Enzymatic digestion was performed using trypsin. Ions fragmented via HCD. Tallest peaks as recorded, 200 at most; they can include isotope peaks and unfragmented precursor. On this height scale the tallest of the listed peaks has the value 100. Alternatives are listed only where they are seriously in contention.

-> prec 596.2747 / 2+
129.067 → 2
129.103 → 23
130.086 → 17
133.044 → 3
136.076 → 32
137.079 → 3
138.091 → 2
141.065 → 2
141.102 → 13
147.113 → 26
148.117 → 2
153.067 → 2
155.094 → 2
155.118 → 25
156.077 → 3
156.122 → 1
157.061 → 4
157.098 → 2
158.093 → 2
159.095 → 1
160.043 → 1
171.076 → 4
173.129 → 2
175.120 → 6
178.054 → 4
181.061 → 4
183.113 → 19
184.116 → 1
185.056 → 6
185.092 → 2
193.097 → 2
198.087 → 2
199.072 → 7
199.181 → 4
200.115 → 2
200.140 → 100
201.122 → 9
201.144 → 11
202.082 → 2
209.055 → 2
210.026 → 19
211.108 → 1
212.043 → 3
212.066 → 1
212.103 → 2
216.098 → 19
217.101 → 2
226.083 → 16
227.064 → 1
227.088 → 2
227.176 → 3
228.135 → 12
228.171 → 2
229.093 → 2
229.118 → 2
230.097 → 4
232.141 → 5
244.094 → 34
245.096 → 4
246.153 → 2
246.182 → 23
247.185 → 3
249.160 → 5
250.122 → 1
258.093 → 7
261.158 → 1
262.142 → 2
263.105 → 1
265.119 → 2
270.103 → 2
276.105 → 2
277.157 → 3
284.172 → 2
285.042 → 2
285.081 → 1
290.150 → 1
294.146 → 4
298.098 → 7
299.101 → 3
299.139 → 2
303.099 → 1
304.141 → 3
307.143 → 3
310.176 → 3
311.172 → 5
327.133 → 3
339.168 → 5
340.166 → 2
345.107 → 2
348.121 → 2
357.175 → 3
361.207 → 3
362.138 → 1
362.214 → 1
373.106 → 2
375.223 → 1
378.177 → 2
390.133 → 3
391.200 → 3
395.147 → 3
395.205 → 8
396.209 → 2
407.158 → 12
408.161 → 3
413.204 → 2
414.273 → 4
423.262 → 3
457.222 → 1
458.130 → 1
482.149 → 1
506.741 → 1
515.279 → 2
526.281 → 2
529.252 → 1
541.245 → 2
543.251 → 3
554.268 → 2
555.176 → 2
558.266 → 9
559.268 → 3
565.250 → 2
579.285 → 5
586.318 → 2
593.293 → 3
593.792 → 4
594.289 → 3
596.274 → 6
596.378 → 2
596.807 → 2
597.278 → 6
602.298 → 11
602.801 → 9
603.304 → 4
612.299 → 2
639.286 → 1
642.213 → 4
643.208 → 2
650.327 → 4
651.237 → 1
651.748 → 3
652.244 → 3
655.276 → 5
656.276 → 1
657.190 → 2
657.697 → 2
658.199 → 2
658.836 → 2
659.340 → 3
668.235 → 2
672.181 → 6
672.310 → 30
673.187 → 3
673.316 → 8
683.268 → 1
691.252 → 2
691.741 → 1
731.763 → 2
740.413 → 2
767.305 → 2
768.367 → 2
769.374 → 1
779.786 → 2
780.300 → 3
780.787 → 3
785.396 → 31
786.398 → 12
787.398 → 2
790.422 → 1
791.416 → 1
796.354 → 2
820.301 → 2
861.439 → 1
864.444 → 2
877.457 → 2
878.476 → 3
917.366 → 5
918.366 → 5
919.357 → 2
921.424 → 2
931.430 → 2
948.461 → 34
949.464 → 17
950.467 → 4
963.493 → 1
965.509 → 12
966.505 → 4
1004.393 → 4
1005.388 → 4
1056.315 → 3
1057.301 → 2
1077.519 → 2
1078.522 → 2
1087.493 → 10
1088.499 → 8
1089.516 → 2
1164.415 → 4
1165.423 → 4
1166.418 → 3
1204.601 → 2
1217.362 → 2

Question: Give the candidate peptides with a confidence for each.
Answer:
1) NEYLNYYGR | 99%

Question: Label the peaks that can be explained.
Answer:
175.120	y(1)
232.141	y(2)
395.205	y(3)
558.266	y(4)
672.310	y(5)
785.396	y(6)
948.461	y(7)
244.094	b(2)
407.158	b(3)
158.093	y(1)-NH3
378.177	y(3)-NH3
541.245	y(4)-NH3
768.367	y(6)-NH3
931.430	y(7)-NH3
226.083	b(2)-H2O
227.064	b(2)-NH3
390.133	b(3)-NH3
216.098	a(2)
596.274	precursor^2
391.200	int YLN
136.076	Imm-Y
137.079	Imm-Y 13C
217.101	a(2) 13C
227.088	b(2)-H2O 13C
245.096	b(2) 13C
396.209	y(3) 13C
408.161	b(3) 13C
559.268	y(4) 13C
673.316	y(5) 13C
769.374	y(6)-NH3 13C
786.398	y(6) 13C
787.398	y(6) 13C2
949.464	y(7) 13C
950.467	y(7) 13C2

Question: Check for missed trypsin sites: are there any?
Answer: It has none.

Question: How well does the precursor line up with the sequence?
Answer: Taking 596.2751 as the calculated m/z, the error equals -0.7 ppm.

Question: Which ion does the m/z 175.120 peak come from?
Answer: m/z 175.120 is due to y(1), that is, the last residue (R), charge 1+.